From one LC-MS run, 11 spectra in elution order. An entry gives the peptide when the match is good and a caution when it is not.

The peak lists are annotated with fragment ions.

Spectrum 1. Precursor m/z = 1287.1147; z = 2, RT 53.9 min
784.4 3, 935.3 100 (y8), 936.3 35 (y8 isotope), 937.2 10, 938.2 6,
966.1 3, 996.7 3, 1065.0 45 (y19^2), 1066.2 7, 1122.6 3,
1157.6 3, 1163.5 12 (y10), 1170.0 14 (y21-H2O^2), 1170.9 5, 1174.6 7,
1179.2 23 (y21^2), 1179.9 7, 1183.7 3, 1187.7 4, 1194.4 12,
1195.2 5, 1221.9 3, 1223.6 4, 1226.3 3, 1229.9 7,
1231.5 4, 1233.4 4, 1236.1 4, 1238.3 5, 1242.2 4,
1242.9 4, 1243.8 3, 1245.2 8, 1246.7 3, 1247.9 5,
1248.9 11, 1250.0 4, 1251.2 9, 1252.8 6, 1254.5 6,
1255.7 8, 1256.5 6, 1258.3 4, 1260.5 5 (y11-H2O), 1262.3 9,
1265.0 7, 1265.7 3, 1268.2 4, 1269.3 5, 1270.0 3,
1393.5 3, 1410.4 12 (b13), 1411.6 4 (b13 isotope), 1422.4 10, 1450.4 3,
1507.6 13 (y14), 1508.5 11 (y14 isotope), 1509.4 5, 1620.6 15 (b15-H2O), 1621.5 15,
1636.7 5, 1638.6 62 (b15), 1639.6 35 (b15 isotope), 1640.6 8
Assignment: TDLN[Deamidated]HENLKGGDDLDPNYVLSSR
Certainty: 85%
Alternatives: TDLNHEN[Deamidated]LKGGDDLDPNYVLSSR, 5%
Modifications: deamidation on N4
Elemental formula: C108H169N31O42
Matched intensity: 58%
Neutral mass: 2572.215 Da

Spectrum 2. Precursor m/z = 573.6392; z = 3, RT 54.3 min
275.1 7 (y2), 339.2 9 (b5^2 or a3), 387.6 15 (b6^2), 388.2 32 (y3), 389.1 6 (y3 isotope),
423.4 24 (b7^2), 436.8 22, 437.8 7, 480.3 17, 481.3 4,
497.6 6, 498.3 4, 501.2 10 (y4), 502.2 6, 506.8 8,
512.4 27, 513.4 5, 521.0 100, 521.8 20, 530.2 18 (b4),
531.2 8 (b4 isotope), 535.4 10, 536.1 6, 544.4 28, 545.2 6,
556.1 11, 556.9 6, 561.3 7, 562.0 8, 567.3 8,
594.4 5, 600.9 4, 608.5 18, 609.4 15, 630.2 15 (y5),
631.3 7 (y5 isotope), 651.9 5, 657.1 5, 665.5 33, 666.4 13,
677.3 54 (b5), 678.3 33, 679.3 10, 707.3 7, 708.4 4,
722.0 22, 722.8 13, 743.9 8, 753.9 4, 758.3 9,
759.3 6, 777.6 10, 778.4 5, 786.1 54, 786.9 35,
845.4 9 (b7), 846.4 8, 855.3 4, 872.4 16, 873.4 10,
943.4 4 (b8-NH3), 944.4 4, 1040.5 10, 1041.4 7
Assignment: RIPYFPAN[Deamidated]Q[Deamidated]EILQK
Certainty: 80%
Alternatives: RIPYFPAN[Deamidated]QEILQK with an M+1 precursor, 10%
Neutral mass: 1717.896 Da

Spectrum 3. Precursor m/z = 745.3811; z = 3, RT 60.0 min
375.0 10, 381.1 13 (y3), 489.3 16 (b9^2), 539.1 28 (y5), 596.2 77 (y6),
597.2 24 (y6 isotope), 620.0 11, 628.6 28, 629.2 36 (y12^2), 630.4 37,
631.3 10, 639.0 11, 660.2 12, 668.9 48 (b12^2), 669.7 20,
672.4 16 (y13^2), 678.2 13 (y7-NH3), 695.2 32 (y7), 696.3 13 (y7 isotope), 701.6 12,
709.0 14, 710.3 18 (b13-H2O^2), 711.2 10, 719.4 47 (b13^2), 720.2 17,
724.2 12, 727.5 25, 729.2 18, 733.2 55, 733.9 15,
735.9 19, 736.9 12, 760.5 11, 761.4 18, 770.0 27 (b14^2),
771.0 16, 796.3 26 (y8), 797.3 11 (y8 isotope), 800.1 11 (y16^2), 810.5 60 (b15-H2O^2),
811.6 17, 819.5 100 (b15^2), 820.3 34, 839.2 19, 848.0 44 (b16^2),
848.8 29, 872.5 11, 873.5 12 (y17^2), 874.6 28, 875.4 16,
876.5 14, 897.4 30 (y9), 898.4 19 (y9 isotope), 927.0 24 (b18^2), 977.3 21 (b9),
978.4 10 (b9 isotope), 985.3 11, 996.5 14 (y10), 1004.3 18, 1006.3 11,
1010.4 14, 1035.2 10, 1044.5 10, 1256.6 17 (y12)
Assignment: FRPSFPASSPYVTTVGGTSFK with an M+1 precursor
Certainty: 90%
Modifications: none
Elemental formula: C104H153N25O30
Matched intensity: 56%
Neutral mass: 2233.121 Da (M+1 peak)

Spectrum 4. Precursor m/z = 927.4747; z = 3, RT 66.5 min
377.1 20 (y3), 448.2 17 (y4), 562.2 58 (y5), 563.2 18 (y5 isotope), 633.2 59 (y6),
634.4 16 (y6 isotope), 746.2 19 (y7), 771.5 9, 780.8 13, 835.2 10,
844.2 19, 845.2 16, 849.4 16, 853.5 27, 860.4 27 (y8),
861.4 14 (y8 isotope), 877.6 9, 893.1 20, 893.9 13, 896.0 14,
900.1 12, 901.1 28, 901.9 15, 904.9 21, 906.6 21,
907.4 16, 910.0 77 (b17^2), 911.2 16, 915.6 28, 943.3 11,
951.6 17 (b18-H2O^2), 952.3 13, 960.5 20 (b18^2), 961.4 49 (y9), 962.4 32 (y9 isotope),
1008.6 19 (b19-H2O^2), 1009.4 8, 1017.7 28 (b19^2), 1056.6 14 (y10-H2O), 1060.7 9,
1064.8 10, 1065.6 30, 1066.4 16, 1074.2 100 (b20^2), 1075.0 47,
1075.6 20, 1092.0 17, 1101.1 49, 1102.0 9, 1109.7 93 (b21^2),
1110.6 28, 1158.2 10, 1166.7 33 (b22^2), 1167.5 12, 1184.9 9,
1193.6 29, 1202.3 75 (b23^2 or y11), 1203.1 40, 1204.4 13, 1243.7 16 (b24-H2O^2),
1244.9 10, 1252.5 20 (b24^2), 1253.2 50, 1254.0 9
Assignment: FAAEHTIFASNTSSLQITNIANATTR with an M+1 precursor
Certainty: 90%
Modifications: none
Elemental formula: C120H191N35O41
Matched intensity: 52%
Neutral mass: 2779.402 Da (M+1 peak)

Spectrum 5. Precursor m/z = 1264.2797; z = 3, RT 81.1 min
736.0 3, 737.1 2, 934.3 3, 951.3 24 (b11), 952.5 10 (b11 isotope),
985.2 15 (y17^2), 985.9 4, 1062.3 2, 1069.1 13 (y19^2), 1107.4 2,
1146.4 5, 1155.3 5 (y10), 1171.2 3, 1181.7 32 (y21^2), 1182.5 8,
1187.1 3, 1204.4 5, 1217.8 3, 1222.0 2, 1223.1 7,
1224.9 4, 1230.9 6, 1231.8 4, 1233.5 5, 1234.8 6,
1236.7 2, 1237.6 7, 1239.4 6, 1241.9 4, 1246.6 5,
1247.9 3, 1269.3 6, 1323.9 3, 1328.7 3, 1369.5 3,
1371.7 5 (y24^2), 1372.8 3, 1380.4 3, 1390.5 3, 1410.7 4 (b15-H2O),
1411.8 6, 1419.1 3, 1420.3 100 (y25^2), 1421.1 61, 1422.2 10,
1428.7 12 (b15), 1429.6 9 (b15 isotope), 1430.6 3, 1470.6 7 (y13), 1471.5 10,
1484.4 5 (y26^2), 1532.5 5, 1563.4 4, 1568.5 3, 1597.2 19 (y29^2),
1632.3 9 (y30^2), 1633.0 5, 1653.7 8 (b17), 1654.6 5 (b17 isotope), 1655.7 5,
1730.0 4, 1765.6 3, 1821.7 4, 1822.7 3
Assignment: GVSSPVAGPAQPPPWPQPAPWSQPAFYDSSEQIASR with an M+1 precursor
Certainty: 80%
Alternatives: another sequence or form, 20%
Neutral mass: 3789.817 Da (M+1 peak)

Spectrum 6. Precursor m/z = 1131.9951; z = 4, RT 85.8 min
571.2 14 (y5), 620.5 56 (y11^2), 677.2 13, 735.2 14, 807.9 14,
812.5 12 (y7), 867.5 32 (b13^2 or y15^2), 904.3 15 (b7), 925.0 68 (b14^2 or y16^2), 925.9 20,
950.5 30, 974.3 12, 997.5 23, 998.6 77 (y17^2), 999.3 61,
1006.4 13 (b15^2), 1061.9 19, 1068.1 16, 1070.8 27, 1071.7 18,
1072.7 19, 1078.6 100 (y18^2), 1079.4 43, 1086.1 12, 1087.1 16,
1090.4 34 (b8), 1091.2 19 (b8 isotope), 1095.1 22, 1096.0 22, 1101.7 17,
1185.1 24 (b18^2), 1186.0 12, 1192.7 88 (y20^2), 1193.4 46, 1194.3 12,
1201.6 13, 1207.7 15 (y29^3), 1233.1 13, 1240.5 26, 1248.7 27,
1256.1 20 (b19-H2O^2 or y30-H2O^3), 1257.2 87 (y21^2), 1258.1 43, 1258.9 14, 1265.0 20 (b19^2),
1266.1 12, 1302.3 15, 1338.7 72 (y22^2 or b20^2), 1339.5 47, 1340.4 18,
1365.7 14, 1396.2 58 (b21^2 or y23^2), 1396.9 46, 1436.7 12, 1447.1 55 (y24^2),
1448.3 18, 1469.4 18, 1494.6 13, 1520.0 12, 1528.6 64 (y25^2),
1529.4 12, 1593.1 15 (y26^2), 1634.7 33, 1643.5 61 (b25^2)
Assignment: TMGHQWYWSYEYTDYEDLC[Carbamidomethyl]FDSYMIPTNDLKPGELR with an M+1 precursor
Certainty: 90%
Modifications: carbamidomethylation on C19
Elemental formula: C205H283N47O64S3
Matched intensity: 53%
Neutral mass: 4523.951 Da (M+1 peak)

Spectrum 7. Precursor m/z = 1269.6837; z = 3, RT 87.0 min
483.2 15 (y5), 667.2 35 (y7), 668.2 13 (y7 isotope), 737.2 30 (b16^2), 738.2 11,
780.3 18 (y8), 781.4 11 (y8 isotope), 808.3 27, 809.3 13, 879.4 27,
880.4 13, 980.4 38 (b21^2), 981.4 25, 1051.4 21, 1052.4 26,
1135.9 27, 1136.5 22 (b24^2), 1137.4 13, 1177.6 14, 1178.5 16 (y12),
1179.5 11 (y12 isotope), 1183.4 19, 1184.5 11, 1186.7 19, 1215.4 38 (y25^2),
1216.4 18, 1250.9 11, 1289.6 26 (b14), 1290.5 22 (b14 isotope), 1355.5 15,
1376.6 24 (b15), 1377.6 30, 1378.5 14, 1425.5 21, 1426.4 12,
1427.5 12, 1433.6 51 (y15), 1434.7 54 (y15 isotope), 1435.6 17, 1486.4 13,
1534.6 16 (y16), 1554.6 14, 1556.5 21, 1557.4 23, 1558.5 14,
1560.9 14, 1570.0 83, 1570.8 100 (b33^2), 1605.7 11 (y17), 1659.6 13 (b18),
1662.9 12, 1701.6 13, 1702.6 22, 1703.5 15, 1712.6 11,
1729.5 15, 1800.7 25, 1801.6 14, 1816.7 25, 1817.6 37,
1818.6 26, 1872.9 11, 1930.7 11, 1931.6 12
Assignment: LPPGVDPAAVTSALSPEGVLSIQ[Deamidated]ATPASAQAQLPSPPAAK with an M+1 precursor
Certainty: 40%
Alternatives: LPPGVDPAAVTSALSPEGVLSIQATPASAQ[Deamidated]AQLPSPPAAK with an M+1 precursor, 15%; LPPGVDPAAVTSALSPEGVLSIQ[Deamidated]ATPASAQAQ[Deamidated]LPSPPAAK, 5%; another sequence or form, 40%
Neutral mass: 3806.029 Da (M+1 peak)

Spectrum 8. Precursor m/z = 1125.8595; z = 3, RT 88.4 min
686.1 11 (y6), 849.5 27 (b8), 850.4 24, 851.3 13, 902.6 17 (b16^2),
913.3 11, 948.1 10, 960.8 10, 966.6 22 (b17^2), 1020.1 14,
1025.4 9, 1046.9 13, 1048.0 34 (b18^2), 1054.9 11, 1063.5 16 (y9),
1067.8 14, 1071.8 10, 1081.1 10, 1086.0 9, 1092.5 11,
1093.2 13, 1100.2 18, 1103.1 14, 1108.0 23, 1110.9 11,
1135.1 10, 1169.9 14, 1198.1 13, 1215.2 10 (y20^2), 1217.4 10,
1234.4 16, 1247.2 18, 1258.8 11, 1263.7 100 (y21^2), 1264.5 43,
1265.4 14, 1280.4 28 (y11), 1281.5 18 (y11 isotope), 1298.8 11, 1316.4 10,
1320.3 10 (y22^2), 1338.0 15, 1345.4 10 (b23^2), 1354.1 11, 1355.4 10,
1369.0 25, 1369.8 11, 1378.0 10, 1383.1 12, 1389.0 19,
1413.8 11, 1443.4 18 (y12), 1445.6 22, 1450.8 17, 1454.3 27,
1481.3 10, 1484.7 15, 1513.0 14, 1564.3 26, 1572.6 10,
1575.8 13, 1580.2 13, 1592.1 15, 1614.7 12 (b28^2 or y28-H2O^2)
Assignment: KPQ[Deamidated]NGIPLPPQIFNEEQYC[Carbamidomethyl]GDFDSFFSAK with an M+1 precursor
Certainty: 30%
Alternatives: KPQNGIPLPPQIFN[Deamidated]EEQYC[Carbamidomethyl]GDFDSFFSAK with an M+1 precursor, 30%; KPQN[Deamidated]GIPLPPQIFNEEQ[Deamidated]YC[Carbamidomethyl]GDFDSFFSAK, 15%; KPQN[Deamidated]GIPLPPQIFN[Deamidated]EEQYC[Carbamidomethyl]GDFDSFFSAK, 5%; another sequence or form, 20%
Neutral mass: 3374.557 Da (M+1 peak)

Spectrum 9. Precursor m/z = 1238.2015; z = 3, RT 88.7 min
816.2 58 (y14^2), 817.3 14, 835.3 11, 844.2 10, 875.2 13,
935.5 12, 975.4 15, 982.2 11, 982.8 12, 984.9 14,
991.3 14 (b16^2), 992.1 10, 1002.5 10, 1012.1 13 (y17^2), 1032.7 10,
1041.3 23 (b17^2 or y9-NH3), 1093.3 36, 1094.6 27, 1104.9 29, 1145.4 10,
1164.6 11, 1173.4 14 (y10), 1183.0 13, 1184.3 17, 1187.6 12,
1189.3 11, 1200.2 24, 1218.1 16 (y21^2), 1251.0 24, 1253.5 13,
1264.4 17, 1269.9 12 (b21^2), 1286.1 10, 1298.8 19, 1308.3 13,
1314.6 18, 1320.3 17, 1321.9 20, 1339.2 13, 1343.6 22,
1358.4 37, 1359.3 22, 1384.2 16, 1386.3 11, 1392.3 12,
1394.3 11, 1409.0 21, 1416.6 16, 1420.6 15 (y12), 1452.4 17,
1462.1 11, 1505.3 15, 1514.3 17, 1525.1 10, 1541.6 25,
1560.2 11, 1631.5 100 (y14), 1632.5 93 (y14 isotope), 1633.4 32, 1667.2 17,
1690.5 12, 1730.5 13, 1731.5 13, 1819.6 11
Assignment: MSLDDWQTHYDILAEYVPNSC[Carbamidomethyl]DGETDQFSFK with an M+1 precursor
Certainty: 45%
Alternatives: another sequence or form, 55%
Neutral mass: 3711.583 Da (M+1 peak)

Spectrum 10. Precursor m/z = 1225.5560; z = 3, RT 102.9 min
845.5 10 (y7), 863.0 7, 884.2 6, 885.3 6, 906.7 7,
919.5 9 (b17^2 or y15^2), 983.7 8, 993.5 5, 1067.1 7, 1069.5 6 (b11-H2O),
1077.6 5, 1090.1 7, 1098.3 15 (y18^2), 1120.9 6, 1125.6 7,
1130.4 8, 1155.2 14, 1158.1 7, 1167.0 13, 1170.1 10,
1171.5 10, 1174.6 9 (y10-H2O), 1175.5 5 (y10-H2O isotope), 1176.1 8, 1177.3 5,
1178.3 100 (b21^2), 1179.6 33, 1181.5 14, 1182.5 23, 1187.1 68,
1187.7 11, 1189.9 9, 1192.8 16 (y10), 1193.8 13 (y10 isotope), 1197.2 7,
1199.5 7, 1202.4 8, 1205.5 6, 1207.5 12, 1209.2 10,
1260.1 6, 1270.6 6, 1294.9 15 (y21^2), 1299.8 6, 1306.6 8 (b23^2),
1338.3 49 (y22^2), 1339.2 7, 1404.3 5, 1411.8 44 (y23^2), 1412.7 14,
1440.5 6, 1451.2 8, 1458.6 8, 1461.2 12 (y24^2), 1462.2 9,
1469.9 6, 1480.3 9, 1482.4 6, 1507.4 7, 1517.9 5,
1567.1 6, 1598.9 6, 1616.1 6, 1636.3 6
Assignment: AGAEGS[Phospho]SNVFSMFDQTQIQEFKEAFTVIDQNR
Certainty: 50%
Alternatives: AGAEGSS[Phospho]NVFSMFDQTQIQEFKEAFTVIDQNR, 35%; another sequence or form, 15%
Neutral mass: 3673.646 Da

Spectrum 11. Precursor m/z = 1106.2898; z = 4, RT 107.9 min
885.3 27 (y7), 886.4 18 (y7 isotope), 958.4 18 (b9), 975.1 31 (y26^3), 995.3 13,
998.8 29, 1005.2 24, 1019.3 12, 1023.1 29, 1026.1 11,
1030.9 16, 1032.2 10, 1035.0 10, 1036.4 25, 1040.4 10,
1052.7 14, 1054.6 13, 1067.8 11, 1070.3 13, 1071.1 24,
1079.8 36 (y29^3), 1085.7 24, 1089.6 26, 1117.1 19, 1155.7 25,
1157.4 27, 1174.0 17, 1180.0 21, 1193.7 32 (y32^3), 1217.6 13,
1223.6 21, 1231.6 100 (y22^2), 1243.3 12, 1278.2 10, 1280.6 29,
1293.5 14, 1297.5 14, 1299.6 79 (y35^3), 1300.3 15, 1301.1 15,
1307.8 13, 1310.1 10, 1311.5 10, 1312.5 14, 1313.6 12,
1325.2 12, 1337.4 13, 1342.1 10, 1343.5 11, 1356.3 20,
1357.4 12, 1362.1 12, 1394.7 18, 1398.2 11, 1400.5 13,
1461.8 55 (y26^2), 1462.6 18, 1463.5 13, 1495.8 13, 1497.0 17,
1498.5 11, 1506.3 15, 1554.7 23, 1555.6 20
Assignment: GLDLQGFLNDLENAPEFSIFVLHACAHNPTGTDPTPEQWK
Certainty: 70%
Alternatives: another sequence or form, 30%
Neutral mass: 4421.130 Da

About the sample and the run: Enzymatic digestion was performed using trypsin. Fragmentation mode: CID. Fragment m/z values are accurate only to about 0.5.